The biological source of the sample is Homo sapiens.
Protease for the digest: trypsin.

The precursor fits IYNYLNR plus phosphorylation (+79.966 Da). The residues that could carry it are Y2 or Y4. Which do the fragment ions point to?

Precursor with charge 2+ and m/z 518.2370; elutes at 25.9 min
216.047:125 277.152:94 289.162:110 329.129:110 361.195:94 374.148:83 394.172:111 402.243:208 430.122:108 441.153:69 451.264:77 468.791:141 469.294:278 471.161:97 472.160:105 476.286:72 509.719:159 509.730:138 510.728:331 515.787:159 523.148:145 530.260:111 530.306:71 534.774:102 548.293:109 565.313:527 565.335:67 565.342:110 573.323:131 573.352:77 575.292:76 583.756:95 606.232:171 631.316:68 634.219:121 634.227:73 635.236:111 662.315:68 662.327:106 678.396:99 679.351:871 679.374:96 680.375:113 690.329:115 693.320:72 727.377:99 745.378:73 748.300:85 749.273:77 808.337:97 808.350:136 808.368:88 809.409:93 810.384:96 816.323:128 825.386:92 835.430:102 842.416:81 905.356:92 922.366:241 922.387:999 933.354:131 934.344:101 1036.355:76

On the basis of b3+ at 471.161, y4+ at 565.313 and y5+ at 679.351, the site that fits is Y2, not Y4. The site of modification is Y2; the peptide is IY(ph)NYLNR.

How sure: very strong, 99%
Interpreted peaks: 922.387 = y6+, 679.351 = y5+, 565.313 = y4+, 402.243 = y3+, 606.232 = a4+, 509.719 = precursor-NH3++, 289.162 = y2+, 329.129 = a2+, 548.293 = y4-NH3+, 662.327 = y5-NH3+, 471.161 = b3+, 905.356 = y6-NH3+, 634.227 = b4+